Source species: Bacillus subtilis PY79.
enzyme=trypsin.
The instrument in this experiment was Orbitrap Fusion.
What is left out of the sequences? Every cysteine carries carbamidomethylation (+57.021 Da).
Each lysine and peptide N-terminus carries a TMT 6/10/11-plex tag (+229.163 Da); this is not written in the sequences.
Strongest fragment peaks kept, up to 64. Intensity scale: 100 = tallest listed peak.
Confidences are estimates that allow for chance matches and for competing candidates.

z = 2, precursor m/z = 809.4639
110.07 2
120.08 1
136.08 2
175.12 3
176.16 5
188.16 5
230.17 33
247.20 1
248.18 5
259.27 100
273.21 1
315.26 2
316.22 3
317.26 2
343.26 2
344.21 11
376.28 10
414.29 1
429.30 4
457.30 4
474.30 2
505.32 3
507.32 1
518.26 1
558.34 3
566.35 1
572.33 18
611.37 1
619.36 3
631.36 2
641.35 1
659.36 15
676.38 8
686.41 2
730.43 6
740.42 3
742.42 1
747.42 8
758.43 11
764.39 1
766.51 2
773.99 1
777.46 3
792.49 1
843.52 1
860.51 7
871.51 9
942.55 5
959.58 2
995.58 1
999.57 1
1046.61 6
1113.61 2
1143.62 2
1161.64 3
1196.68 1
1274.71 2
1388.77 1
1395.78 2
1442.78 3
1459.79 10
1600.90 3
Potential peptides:
- NLN(+0.98)SVLAGNEK (confident, 99%)
Mods: deamidation on N3
Calculated mass: 1616.9139 Da
Precursor mass error: -0.4 ppm
Cleavages seen: 10 of 10
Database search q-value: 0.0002
Taxon: Bacillus subtilis
Precursor neutral mass: 1616.913 Da
Annotation:
m/z 376.28: y1
m/z 505.32: y2
m/z 619.36: y3
m/z 676.38: y4
m/z 747.42: y5
m/z 860.51: y6
m/z 959.58: y7
m/z 1046.61: y8
m/z 1161.64: y9
m/z 1274.71: y10
m/z 344.21: b1
m/z 457.30: b2
m/z 572.33: b3
m/z 659.36: b4
m/z 758.43: b5
m/z 871.51: b6
m/z 942.55: b7
m/z 999.57: b8
m/z 1113.61: b9
m/z 1143.62: y9-H2O
m/z 641.35: b4-H2O
m/z 740.42: b5-H2O
m/z 316.22: a1
m/z 429.30: a2
m/z 631.36: a4
m/z 730.43: a5
m/z 843.52: a6
m/z 230.17: cleaved tag